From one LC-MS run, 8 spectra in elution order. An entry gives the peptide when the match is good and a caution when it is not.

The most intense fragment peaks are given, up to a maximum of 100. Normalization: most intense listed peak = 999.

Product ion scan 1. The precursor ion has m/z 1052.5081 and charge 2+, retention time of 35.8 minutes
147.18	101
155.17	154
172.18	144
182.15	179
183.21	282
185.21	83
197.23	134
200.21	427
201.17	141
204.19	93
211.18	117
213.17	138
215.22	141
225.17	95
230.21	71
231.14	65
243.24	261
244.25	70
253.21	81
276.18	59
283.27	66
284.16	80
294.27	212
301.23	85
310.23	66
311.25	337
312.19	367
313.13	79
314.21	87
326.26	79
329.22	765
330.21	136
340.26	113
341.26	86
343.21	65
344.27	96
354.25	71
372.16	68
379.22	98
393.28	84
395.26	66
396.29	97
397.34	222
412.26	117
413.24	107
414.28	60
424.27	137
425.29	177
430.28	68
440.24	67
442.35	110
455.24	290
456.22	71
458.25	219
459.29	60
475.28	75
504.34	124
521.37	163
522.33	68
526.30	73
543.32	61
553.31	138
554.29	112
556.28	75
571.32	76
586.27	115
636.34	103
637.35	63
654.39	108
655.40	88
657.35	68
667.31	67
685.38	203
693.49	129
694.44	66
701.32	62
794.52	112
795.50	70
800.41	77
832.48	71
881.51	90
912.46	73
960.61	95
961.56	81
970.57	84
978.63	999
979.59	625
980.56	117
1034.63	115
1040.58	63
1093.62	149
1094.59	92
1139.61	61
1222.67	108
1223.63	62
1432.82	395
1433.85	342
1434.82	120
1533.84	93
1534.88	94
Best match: QAEIETPLEDPSTGDQVFK
ID confidence: confident
Marked peaks:
y9: 978.63
b3: 329.22
y9 iso1: 979.59
b2: 200.21
y13: 1432.82
b3-17: 312.19
y13 iso1: 1433.85
b3-18: 311.25
b2-17: 183.21
y2: 294.27
b2-18: 182.15
b4-17: 425.29
y4: 521.37
y10: 1093.62
a2: 172.18
b5-18: 553.31
b4-18: 424.27
y6: 693.49
y4-17: 504.34
y7: 794.52
b4: 442.35
y11: 1222.67
b6-18: 654.39
y5: 636.34
y1: 147.18
y9-18: 960.61
y14 iso1: 1534.88
y14: 1533.84
y10 iso1: 1094.59
y8: 881.51
a3: 301.23
y3: 393.28
b5: 571.32
y7 iso1: 795.50
y4 iso1: 522.33
y6 iso1: 694.44
b11: 1223.63
a5: 543.32
y2-18: 276.18

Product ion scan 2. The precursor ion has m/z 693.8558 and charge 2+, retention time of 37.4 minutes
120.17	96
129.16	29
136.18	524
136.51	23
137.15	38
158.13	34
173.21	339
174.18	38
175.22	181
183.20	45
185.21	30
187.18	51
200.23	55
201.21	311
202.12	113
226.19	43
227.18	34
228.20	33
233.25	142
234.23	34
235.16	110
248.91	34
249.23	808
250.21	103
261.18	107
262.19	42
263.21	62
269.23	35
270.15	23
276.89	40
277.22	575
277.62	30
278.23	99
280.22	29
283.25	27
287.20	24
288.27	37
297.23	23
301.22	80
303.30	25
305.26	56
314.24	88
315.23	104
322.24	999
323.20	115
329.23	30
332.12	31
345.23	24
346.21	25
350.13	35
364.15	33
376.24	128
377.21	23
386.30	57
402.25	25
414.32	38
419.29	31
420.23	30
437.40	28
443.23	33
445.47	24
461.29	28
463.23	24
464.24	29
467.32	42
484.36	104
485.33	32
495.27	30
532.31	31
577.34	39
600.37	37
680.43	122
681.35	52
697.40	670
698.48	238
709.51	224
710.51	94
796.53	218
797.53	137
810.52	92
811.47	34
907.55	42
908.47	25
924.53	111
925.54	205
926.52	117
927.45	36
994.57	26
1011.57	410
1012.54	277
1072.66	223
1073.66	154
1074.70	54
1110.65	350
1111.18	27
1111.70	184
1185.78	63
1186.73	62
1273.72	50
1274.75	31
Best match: IYVSNIPYDFR
ID confidence: confident
Marked peaks:
y2: 322.24
a2: 249.23
y5: 697.40
b2: 277.22
Imm-Y: 136.18
y8: 1011.57
y9: 1110.65
y8 iso1: 1012.54
y5 iso1: 698.48
y1: 175.22
b3: 376.24
y5-17: 680.43
y7: 924.53
Imm-F: 120.17
y6: 810.52
y2-17: 305.26
y5-17 iso1: 681.35
y10: 1273.72
y7-17: 907.55
b5: 577.34
y4: 600.37
y1-17: 158.13
y6 iso1: 811.47
y10 iso1: 1274.75
y3-18: 419.29
y3: 437.40
y8-17: 994.57
y7-17 iso1: 908.47
b4: 463.23
b3 iso1: 377.21

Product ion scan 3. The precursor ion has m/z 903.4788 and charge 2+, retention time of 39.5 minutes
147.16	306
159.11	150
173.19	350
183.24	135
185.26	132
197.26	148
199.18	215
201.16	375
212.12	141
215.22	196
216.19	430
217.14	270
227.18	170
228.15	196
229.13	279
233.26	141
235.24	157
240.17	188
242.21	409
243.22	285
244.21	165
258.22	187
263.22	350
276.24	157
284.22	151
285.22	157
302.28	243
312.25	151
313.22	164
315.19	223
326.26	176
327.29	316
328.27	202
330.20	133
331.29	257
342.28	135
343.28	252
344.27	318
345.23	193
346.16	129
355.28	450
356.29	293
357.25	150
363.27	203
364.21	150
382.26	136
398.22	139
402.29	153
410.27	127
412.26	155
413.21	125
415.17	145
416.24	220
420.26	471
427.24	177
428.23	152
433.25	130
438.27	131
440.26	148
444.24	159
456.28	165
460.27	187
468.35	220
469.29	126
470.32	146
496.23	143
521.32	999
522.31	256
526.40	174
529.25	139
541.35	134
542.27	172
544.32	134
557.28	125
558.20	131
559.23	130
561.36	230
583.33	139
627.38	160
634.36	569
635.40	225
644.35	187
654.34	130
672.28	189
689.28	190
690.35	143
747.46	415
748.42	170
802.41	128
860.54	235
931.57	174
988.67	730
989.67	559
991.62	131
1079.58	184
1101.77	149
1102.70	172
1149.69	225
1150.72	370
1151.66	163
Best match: SLTNQIASSTEITEALK
ID confidence: fairly confident
Marked peaks:
y2-18: 242.21
b2: 201.16
a2: 173.19
y1: 147.16
y3: 331.29
b3: 302.28
y5: 561.36
y11: 1149.69
b4: 416.24
y4: 460.27
b5-18: 526.40
y3-18: 313.22
b3-18: 284.22
b4-18: 398.22
b2-18: 183.24
b5: 544.32
y9: 991.62

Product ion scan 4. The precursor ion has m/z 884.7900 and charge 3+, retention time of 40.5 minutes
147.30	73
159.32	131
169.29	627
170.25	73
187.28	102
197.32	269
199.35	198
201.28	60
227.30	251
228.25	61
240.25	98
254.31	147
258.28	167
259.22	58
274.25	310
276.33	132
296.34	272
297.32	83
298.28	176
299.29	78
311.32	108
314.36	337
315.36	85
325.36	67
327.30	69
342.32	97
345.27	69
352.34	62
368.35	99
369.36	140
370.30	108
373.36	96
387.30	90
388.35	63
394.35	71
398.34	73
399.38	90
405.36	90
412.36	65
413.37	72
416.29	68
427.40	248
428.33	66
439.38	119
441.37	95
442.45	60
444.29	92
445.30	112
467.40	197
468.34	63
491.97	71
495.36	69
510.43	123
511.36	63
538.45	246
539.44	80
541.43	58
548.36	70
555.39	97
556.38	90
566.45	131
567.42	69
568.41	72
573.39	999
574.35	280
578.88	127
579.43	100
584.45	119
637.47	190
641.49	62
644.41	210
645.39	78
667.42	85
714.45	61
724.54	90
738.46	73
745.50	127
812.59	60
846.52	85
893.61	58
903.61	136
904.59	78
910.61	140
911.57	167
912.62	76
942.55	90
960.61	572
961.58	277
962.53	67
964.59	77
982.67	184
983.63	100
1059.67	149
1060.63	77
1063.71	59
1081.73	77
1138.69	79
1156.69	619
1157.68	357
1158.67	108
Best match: LLSMPVGGGVAVSADAAPVGGTTAPAEEK
ID confidence: confident
Marked peaks:
y5: 573.39
y12: 1156.69
y10: 960.61
y12 iso1: 1157.68
b3: 314.36
y5 iso1: 574.35
y10 iso1: 961.58
b3-18: 296.34
b2: 227.30
b4-18: 427.40
y6: 644.41
a2: 199.35
b11: 982.67
b10: 911.57
y2-18: 258.28
y11: 1059.67
y9: 903.61
y2: 276.33
y12^2+: 578.88
y7: 745.50
b4: 445.30
b11 iso1: 983.63
y5-18: 555.39
y7^2+: 373.36
y3-18: 387.30
y10-18: 942.55
y3: 405.36
y8: 846.52
y12-18: 1138.69
y9 iso1: 904.59
y6 iso1: 645.39
b12: 1081.73
b11-18: 964.59
y11 iso1: 1060.63
b10 iso1: 912.62
y1: 147.30
b4-18 iso1: 428.33
b6: 641.49
b9: 812.59
b12-18: 1063.71
b10-18: 893.61

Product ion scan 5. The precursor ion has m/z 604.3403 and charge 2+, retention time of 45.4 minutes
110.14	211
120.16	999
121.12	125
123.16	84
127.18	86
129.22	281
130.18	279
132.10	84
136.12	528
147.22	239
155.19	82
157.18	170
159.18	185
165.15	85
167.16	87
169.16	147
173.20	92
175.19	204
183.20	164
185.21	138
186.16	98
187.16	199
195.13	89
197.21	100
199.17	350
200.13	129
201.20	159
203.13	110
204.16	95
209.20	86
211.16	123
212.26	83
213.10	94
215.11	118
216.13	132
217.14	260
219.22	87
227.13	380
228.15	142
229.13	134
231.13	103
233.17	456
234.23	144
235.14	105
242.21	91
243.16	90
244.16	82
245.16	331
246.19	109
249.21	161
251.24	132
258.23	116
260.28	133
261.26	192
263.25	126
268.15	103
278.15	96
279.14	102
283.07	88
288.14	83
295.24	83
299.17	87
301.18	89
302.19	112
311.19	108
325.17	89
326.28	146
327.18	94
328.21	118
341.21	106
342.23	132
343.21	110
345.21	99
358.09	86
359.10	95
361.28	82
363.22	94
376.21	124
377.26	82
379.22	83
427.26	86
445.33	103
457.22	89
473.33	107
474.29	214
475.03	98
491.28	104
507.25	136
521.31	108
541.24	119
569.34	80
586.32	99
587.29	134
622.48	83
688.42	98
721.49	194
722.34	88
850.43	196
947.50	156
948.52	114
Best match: FLPEVTNFIK
ID confidence: confident
Marked peaks:
a2: 233.17
y1: 147.22
y7: 850.43
y6: 721.49
b2: 261.26
y8: 947.50
y2: 260.28
y4: 521.31
b5: 586.32
y2-18: 242.21
y6 iso1: 722.34
y5: 622.48
b5-17: 569.34

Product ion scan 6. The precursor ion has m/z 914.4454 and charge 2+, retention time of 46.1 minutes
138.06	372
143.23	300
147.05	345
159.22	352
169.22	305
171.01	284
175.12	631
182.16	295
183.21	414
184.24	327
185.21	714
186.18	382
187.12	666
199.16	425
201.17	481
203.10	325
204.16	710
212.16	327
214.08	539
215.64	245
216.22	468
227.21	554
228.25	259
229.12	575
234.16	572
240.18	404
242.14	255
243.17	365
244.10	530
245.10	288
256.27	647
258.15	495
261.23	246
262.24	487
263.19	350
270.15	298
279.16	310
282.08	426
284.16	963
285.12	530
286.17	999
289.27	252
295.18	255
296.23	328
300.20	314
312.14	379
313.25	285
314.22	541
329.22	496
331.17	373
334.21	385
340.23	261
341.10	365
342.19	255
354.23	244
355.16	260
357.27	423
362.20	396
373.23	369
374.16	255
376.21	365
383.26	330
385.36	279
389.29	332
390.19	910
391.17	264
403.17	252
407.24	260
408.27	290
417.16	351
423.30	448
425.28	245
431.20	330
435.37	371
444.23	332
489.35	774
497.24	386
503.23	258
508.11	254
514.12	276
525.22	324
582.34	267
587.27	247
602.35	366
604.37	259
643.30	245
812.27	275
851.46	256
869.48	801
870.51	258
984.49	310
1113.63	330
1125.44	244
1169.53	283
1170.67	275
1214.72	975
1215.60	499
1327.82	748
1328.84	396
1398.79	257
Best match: [+42.0106]-AAVFDIELHDADTVNR
ID confidence: leaning
Marked peaks:
b3: 284.16
y4: 489.35
b2: 185.21
a3: 256.27
y1: 175.12
b4: 431.20
y10: 1169.53
y5: 604.37
a4: 403.17
y2: 289.27
y5-17: 587.27

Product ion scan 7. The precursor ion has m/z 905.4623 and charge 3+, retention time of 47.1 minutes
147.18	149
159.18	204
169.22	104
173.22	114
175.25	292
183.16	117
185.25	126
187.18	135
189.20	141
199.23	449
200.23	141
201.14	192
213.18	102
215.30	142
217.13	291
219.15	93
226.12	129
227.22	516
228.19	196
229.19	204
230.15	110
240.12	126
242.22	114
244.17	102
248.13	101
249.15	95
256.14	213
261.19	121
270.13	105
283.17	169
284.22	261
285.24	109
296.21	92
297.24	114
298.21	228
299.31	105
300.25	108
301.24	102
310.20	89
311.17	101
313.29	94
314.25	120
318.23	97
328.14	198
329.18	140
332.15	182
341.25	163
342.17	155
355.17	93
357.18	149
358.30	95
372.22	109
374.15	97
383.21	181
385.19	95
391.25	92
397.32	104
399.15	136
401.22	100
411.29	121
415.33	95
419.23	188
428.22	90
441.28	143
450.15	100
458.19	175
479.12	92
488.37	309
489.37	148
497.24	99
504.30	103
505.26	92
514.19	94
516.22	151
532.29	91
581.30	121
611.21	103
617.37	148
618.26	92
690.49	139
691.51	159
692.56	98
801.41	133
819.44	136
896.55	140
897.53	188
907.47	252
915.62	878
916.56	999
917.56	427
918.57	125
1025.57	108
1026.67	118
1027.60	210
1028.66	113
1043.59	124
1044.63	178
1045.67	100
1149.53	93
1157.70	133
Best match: LLAPESTSDLSTDDLLQPQSDISIR
ID confidence: fairly confident
Marked peaks:
y8: 915.62
b2: 227.22
a2: 199.23
y4: 488.37
y1: 175.25
b3: 298.21
b10: 1027.60
y8-18: 897.53
y6: 690.49
y9: 1043.59
b10 iso1: 1028.66
y9-18: 1025.57

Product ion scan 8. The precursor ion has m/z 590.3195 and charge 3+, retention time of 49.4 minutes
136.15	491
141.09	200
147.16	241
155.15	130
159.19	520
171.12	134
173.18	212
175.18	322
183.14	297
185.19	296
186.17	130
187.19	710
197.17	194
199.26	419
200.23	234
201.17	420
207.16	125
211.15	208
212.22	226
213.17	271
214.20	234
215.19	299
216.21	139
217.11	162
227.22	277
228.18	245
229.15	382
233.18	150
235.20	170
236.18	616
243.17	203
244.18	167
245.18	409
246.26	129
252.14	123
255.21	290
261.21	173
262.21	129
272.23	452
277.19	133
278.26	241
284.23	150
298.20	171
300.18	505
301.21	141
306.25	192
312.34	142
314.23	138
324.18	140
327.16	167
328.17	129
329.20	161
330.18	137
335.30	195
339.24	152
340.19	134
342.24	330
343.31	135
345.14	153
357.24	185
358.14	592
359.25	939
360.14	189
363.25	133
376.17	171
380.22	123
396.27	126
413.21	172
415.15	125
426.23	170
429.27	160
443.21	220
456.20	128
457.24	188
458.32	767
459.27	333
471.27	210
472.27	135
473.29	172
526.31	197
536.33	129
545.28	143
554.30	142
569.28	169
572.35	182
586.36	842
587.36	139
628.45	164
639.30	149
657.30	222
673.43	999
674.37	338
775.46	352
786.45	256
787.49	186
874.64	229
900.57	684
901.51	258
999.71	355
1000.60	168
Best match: GEILDEIVNLSQVSPR
ID confidence: confident
Marked peaks:
y6: 673.43
y3: 359.25
y5: 586.36
y4: 458.32
b2: 187.19
y8: 900.57
a2: 159.19
b3: 300.18
y2: 272.23
y9: 999.71
y6 iso1: 674.37
y1: 175.18
y2-17: 255.21
y8 iso1: 901.51
y7: 786.45
b6: 657.30
y3 iso1: 360.14
b4: 413.21
y9 iso1: 1000.60
y5 iso1: 587.36

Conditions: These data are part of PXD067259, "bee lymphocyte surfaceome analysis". Organism(s): Apis mellifera. The study maps the cell surface proteome (surfaceome) of honey bee hemocytes to catalogue proteins that mediate immune cell interactions. Hemocytes were shaved with trypsin to release surface peptides, which were analysed by shotgun proteomics alongside transcriptomics. Hemolymph hemocytes pelleted, washed with EDTA-DPBS or EDTA-ABC, cell-surface shaving with trypsin 1 h at 37°C, supernatant further digested 16 h, Omix tip cleanup; nano LC (uPAC column) on Orbitrap Exploris 240, 60 min DDA shotgun. Conditions of this sample: material: hemocytes; extract: cell-surface tryptic shaving peptides. The digesting enzyme was trypsin. Measured on Orbitrap Exploris 240 (HCD). The fragment scans are low resolution (about ±0.5 m/z).